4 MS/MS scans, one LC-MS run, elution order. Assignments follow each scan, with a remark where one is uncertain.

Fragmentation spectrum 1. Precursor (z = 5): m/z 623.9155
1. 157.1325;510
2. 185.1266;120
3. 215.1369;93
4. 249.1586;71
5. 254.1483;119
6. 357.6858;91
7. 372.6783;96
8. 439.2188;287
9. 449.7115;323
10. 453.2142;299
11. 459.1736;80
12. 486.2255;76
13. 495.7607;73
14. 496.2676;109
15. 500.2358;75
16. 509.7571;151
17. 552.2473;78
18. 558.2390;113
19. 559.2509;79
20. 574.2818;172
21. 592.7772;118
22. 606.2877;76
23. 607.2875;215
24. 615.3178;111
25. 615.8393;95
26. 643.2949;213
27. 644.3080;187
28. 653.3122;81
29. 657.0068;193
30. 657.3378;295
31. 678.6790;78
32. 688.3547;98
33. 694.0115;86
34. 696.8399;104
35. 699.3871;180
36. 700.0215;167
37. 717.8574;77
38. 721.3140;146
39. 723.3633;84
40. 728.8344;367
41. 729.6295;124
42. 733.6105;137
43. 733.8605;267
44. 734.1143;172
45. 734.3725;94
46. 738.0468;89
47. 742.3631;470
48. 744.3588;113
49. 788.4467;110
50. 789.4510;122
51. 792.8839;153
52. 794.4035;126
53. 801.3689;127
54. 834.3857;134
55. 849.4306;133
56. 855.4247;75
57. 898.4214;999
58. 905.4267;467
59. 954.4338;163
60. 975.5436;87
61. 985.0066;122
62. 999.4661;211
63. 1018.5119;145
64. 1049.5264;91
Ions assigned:
  607.29 y(5)
  744.36 y(6)
  372.68 y(6)^2
  801.37 y(7)
  898.42 y(8)
  449.71 y(8)^2
  999.47 y(9)
  500.24 y(9)^2
  728.83 y(13)^2
  486.23 y(13)^3
  792.88 y(14)^2
  849.43 y(15)^2
  985.01 y(18)^2
  657.01 y(18)^3
  1049.53 y(19)^2
  700.02 y(19)^3
  185.13 b(2)
  643.29 b(6)
  742.36 b(7)
  905.43 b(8)
  453.21 b(8)^2
  1018.51 b(9)
  509.76 b(9)^2
  574.28 b(10)^2
  653.31 b(12)^2
  696.84 y(13)-CH4SO^2
  254.15 b(3)-H2O
  644.31 b(12)-H2O^2
  157.13 a(2)
  215.14 internal TL
  459.17 internal SD[-18.0106]HH
  559.25 internal PNM[+15.9949]VT
  657.34 y(18)^3+i
Peptide: ALSD[-18.0106]HHVYLEGTLLKPNM[+15.9949]VTPGHAC[+57.0215]TQK (0.50) or ALS[-18.0106]DHHVYLEGTLLKPNM[+15.9949]VTPGHAC[+57.0215]TQK (0.30) or ALS[-18.0106]DHHVYLEGTLLKP[+15.9949]NMVTPGHAC[+57.0215]TQK (0.05)
The fragments leave the site open.

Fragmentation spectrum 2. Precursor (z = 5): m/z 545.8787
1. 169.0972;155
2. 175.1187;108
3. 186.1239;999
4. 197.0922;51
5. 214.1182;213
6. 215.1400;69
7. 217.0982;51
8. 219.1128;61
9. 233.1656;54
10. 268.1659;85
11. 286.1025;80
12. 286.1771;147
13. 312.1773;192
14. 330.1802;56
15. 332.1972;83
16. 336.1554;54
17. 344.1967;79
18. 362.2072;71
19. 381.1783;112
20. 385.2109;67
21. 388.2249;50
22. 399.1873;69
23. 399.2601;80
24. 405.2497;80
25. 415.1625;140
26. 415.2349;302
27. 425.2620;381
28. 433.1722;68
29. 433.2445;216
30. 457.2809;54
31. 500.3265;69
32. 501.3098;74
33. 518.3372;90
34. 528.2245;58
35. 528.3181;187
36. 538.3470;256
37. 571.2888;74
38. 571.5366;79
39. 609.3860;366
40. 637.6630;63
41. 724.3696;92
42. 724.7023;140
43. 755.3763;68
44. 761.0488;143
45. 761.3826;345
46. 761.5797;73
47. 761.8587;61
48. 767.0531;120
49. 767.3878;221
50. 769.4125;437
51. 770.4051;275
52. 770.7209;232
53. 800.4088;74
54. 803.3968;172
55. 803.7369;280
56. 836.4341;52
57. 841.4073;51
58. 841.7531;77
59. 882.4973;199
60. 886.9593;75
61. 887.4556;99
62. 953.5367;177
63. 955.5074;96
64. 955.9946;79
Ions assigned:
  175.12 y(1)
  312.18 y(2)
  425.26 y(3)
  538.35 y(4)
  609.39 y(5)
  769.41 y(6)
  385.21 y(6)^2
  882.50 y(7)
  953.54 y(8)
  836.43 y(14)^2
  886.96 y(15)^2
  724.37 y(18)^3
  767.05 y(19)^3
  214.12 b(2)
  433.24 y(7)-NH3^2
  197.09 b(2)-NH3
  186.12 a(2)
  724.70 y(18)^3+i
  767.39 y(19)^3+i
  887.46 y(15)^2+i
Peptide: NVNVQNFHTSW[+31.9898]KDGLALC[+57.0215]ALIHR (0.80)

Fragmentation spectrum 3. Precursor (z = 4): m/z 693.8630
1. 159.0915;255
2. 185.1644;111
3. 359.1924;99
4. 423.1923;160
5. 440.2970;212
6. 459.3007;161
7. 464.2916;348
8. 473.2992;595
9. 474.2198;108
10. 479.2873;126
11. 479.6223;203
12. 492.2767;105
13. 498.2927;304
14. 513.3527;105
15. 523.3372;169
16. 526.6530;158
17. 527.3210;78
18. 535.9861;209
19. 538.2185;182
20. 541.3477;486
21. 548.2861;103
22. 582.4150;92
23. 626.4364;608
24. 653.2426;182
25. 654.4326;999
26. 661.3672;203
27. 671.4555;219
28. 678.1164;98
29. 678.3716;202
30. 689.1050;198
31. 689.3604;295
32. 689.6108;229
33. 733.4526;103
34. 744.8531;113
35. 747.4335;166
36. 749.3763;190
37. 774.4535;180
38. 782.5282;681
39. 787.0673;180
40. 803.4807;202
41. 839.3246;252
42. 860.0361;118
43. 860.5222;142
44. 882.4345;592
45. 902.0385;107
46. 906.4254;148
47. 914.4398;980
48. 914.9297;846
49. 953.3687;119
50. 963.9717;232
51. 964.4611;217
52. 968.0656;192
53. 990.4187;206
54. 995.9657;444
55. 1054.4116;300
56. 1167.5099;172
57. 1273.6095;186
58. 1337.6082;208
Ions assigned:
  423.19 y(3)
  538.22 y(4)
  653.24 y(5)
  839.32 y(6)
  953.37 y(7)
  1054.41 y(8)
  1167.51 y(9)
  1337.61 y(11)
  914.44 y(15)^2
  995.97 y(16)^2
  440.30 b(4)
  541.35 b(5)
  654.43 b(6)
  782.53 b(7)
  473.30 b(8)^2
  479.29 b(12)^3
  498.29 b(13)^3
  803.48 b(14)^2
  535.99 b(14)^3
  359.19 y(3)-CH4SO
  474.22 y(4)-CH4SO
  990.42 y(8)-CH4SO
  1273.61 y(11)-CH4SO
  882.43 y(15)-CH4SO^2
  963.97 y(16)-CH4SO^2
  523.34 b(5)-H2O
  464.29 b(8)-H2O^2
  902.04 b(16)-NH3^2
  513.35 a(5)
  626.44 a(6)
  689.36 precursor-H2O^4
  689.61 precursor-NH3^4
  548.29 internal PIE[+14.0157]HG
  661.37 internal PIE[+14.0157]HGI
  159.09 Imm-W
  479.62 b(12)^3+i
Peptide: RGILTLKYPIE[+14.0157]HGIITNWDDM[+15.9949]EK (0.80)

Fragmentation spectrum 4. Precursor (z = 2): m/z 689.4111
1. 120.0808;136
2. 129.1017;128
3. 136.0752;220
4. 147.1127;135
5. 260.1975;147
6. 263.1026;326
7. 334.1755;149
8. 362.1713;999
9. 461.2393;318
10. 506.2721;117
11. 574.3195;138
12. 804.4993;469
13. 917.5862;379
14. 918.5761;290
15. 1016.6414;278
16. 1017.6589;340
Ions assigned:
  147.11 y(1)
  260.20 y(2)
  804.50 y(7)
  917.59 y(8)
  1016.64 y(9)
  263.10 b(2)
  362.17 b(3)
  461.24 b(4)
  574.32 b(5)
  129.10 y(1)-H2O
  334.18 a(3)
  120.08 Imm-F
  136.08 Imm-Y
Peptide: [+27.9949]-AYVVLGQFLVLK (0.85)

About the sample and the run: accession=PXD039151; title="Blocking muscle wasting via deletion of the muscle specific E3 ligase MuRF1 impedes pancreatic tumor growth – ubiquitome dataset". Origin (species): Mus musculus. Tibialis anterior muscles pooled per group (3-6 mice), proteins extracted and trypsin digested, diGly (K-ε-GG) peptides enriched with the PTMScan Ubiquitin Remnant Motif kit, LC-MS/MS on Orbitrap Fusion Lumos. The sample: material: tibialis anterior muscle (pooled); extract: diGly (K-ε-GG) ubiquitin remnant peptide enrichment. The digest was prepared with trypsin. Fragmentation was carried out by HCD, with Orbitrap Fusion Lumos as the instrument.